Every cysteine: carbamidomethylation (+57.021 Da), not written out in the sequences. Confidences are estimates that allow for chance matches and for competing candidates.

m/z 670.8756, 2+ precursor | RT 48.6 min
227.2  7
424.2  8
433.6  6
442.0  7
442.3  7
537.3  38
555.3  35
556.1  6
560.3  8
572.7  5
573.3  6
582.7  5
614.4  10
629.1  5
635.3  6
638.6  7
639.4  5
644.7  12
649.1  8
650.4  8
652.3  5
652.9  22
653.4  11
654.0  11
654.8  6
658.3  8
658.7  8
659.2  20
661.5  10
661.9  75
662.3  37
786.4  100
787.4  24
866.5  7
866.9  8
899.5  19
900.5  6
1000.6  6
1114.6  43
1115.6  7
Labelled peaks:
y7	786.4
y8 +I	899.5
y9 +T	1000.6
y11 +GG	1114.6
y12²⁺ +I	614.4
b2 +II	227.2
b5 +GGT	442.3
b6 +I	555.3
b7 +P	652.3
b5-H2O	424.2
b6-H2O	537.3
precursor-H2O²⁺	661.9
y7 iso1	787.4
y8 iso1	900.5
y11 iso1	1115.6
Likeliest peptide: IIGGTIPDINAEK, probability 0.99
Modifications: none
Formula: C59H101N15O20
Calculated monoisotopic mass: 1339.7347 Da
Precursor error: +1.4 ppm
Share of listed intensity explained: 62%
Backbone bonds with an ion: 6 of 12
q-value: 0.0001
Precursor neutral mass: 1339.737 Da
Stretches of unproven order: D8-K13

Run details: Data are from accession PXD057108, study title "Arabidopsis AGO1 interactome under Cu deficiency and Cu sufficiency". Taxon: Arabidopsis thaliana. Enzymatic digestion was performed using trypsin. Fragmentation: CID; instrument: Orbitrap Fusion. Fragment tolerance: 0.5 m/z.